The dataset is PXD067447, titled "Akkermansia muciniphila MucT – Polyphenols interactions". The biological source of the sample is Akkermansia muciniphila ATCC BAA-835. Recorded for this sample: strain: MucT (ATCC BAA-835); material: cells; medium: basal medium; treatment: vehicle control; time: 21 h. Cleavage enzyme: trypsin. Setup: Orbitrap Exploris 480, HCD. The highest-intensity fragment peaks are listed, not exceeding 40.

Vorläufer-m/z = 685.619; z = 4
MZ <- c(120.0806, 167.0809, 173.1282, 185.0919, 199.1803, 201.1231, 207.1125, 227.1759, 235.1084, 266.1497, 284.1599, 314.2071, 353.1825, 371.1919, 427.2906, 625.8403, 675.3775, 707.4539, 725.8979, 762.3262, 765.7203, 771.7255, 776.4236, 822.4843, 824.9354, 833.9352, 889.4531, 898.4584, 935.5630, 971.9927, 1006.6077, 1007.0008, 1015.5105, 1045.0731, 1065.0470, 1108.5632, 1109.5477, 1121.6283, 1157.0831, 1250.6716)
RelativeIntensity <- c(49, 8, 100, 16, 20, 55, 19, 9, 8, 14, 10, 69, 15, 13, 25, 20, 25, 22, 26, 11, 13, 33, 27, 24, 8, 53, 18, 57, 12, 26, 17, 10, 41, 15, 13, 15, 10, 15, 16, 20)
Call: SIIIPSVSFEDTTVEDAIDYLRKK
Estimated probability: 0.99
Monoisotopic mass: 2738.4378 Da; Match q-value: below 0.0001; From protein: Type II and III secretion system protein (Amuc_1098, B2UR39); Taxon: Akkermansia muciniphila; Neutral mass: 2738.447 Da
Assignments: 173.1282 = a2 | 314.2071 = b3 | 898.4584 = y15^2 | 201.1231 = b2 | 833.9352 = y14^2 | 120.0806 = F immonium | 1015.5105 = y17^2 | 771.7255 = y20^3 | 776.4236 = y13^2 | 725.8979 = y12^2 | 971.9927 = y16^2 | 675.3775 = y11^2 | 427.2906 = b4 | 822.4843 = y6 | 707.4539 = y5 | 1250.6716 = y10 | 625.8403 = y10^2 | 199.1803 = internal II-CO | 207.1125 = internal SF-CO | 889.4531 = y15-H2O^2 | 1006.6077 = y8 | 185.0919 = internal PS | 1157.0831 = y20^2 | 1121.6283 = y9 | 1108.5632 = y19^2 | 266.1497 = internal PSV-H2O | 371.1919 = internal PSVS | 1065.0470 = y18^2 | 935.5630 = y7 | 284.1599 = internal PSV | 1007.0008 = y17-NH3^2 | 227.1759 = internal II | 167.0809 = internal PS-H2O | 235.1084 = internal SF | 824.9354 = y14-H2O^2